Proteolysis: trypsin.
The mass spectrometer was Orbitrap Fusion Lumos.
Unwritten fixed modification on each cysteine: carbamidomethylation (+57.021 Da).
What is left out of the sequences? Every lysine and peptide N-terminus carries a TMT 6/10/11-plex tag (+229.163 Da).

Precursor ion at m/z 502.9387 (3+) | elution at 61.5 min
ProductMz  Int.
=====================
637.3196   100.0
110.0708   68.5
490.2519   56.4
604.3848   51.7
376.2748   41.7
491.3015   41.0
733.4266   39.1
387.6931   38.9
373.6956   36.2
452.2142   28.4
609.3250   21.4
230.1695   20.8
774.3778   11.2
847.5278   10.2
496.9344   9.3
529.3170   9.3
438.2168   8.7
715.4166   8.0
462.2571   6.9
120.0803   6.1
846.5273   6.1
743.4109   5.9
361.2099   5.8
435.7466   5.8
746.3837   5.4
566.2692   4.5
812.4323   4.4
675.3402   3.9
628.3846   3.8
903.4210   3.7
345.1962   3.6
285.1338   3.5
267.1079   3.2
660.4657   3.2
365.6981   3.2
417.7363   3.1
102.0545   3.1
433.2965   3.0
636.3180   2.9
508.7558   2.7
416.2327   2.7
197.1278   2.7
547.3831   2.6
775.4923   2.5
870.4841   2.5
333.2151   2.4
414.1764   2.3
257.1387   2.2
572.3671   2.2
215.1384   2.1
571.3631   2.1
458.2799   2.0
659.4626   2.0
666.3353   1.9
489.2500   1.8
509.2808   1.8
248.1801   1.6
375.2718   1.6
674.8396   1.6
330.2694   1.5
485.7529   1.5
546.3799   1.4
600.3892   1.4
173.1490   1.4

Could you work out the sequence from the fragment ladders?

For precursor m/z 502.9387 and charge 3+: neutral mass 1505.794 Da.

In the y series, reading runs from the C-terminus and begins at water plus a proton (19.018):
y1 376.2748: +357.2570 = K(+229.16)
y2 491.3015: +115.0267 = D
y3 604.3848: +113.0833 = L/I
y4 733.4266: +129.0418 = E
y5 870.4841: +137.0575 = H
End of the y ladder to MH+: 636.32 = a gap (residues unknown)

b series, read from the N-terminus, beginning at a proton (1.007):
b1 361.2099: +360.2026 = M with the terminal +229.16
b2 490.2519: +129.0420 = E
b3 637.3196: +147.0677 = F
b4 774.3778: +137.0582 = H
b5 903.4210: +129.0432 = E
From the last b ion to the whole peptide (MH+ - H2O): 585.37 = a gap (residues unknown)

Spectrum assigned to MEFHELDK (calc. 1505.795 Da). Telling L from I takes more than these masses.

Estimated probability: 0.99
Marked peaks:
102.0545 imm. E
110.0708 imm. H
120.0803 imm. F
230.1695 cleaved tag
257.1387 internal FH-CO
267.1079 internal HE
285.1338 internal FH
333.2151 a1+
361.2099 b1+
376.2748 y1+
387.6931 b4++
414.1764 internal EFH
435.7466 y5++
452.2142 b5++
462.2571 a2+
490.2519 b2+
491.3015 y2+
496.9344 parent-H2O+++
508.7558 b6++
509.2808 y6++
566.2692 b7++
604.3848 y3+
609.3250 a3+
637.3196 b3+
715.4166 y4-H2O+
733.4266 y4+
746.3837 a4+
774.3778 b4+
870.4841 y5+
903.4210 b5+